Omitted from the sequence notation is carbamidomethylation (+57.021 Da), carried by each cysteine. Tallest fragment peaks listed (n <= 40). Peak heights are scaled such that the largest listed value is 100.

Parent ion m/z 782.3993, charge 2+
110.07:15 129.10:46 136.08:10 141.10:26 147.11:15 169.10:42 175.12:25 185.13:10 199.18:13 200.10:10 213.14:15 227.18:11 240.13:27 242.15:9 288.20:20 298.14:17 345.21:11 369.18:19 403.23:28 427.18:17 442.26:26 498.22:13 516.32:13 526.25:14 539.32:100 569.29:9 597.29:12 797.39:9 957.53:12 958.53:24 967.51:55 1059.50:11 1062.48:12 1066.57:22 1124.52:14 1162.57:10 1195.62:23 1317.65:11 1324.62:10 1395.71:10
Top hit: APAEEVGIEEPPPTK, secure
Mods: none | Calculated mass: 1562.7828 Da | Intensity explained: 63% | Cleavages seen: 10 of 14 | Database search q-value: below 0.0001 | From protein: Titin (Ttn, A2ASS6) | Residues: 10494-10508 | Order taken from the database: A1-P2, G7-I8, P13-T14
Matched peaks:
539.32,y5
967.51,y9
129.10,y1-H2O
169.10,b2
240.13,b3
141.10,a2
442.26,y4
1195.62,y11
1066.57,y10
369.18,b4
427.18,internal PAEE
298.14,internal PAE
147.11,y1
526.25,internal PAEEV
498.22,b5
597.29,b6
345.21,y3
1395.71,y13
797.39,y7

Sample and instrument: Source species: Mus musculus. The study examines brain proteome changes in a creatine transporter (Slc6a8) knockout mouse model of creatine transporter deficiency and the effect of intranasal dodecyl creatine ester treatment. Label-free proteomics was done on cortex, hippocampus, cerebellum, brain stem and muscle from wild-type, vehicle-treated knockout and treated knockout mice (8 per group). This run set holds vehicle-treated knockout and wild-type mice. Proteolytic enzyme: trypsin. Mass spectrometer Q Exactive HF, fragmentation HCD.